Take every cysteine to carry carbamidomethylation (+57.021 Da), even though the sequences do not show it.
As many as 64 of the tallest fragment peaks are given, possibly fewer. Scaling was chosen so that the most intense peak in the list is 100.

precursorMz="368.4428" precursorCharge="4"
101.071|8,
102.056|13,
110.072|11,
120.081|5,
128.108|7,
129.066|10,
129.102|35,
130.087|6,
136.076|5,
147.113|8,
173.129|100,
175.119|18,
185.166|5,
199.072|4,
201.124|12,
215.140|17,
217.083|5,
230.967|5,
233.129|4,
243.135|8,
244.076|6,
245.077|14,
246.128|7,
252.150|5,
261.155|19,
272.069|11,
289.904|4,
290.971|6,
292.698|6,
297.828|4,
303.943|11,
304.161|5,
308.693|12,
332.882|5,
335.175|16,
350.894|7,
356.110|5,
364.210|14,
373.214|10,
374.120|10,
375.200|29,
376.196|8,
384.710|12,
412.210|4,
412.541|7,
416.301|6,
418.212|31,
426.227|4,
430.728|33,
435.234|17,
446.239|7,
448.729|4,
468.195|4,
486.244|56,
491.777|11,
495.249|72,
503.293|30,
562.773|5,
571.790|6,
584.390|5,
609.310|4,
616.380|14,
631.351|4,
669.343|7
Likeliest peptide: SIQCLTVHRN[+0.9840]GGK
Probability correct: 0.85
Formula: C60H103N21O20S
Theoretical neutral mass: 1469.7409 Da
Precursor mass error: +0.8 ppm
Intensity explained: 33%
Cleavages seen: 8 of 12
From protein: WD repeat-containing protein 1 (Wdr1, O88342)
Taxon: Mus musculus
Precursor neutral mass: 1469.742 Da
Stretches of unproven order: S1-I2, H8-N10
Ion assignments:
  147.113 y1
  261.155 y3
  669.343 y6
  335.175 y6²⁺
  384.710 y7²⁺
  435.234 y8²⁺
  491.777 y9²⁺
  571.790 y10²⁺
  201.124 b2
  129.102 y1-H2O
  130.087 y1-NH3
  376.196 y7-NH3²⁺
  426.227 y8-H2O²⁺
  173.129 a2
  101.071 immonium Q
  110.072 immonium H

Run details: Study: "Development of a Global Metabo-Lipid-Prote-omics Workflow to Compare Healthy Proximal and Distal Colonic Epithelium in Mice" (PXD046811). Taxonomy: Mus musculus. Sample details: genotype: wild type; health: healthy. The protease here was trypsin. Instrument used: Q Exactive HF-X. Fragmentation used: HCD.